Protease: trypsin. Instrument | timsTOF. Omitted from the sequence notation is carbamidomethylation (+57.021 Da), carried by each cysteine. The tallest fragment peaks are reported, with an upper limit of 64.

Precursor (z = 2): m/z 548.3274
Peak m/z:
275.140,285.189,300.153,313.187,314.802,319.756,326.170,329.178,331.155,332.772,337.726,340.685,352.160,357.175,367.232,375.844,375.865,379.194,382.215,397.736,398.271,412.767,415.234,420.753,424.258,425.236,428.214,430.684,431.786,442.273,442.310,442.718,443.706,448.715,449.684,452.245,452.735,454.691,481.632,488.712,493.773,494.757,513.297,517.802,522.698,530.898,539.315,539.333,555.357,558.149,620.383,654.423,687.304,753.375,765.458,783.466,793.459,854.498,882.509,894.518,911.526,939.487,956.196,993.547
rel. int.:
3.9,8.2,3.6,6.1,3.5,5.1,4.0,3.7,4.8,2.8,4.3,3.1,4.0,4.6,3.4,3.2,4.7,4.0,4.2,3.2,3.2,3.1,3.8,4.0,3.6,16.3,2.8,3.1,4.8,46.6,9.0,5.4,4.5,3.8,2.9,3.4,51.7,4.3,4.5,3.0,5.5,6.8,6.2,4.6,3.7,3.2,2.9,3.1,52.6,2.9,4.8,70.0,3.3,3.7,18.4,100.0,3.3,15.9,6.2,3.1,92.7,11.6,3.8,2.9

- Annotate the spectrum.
  285.189 = a4, 300.153 = internal AEV, 313.187 = b4, 357.175 = internal GAEV, 442.273 = y4, 539.315 = prec-H2O 2+, 555.357 = y5, 654.423 = y6, 765.458 = y7-H2O, 783.466 = y7, 854.498 = y8, 911.526 = y9

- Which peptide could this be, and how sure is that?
  ALGAEVLPLGR
Certainty: 99%
Next best: none

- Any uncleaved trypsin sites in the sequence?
  The peptide contains none.

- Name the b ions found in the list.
  b4.

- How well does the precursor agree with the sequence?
  The calculated value is m/z 548.3297, and the resulting error is -4.1 ppm.

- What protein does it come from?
  Octanoyl-[acyl-carrier-protein]:protein N-octanoyltransferase LIPT2, mitochondrial (LIPT2, E1BI46), residues 69 to 79.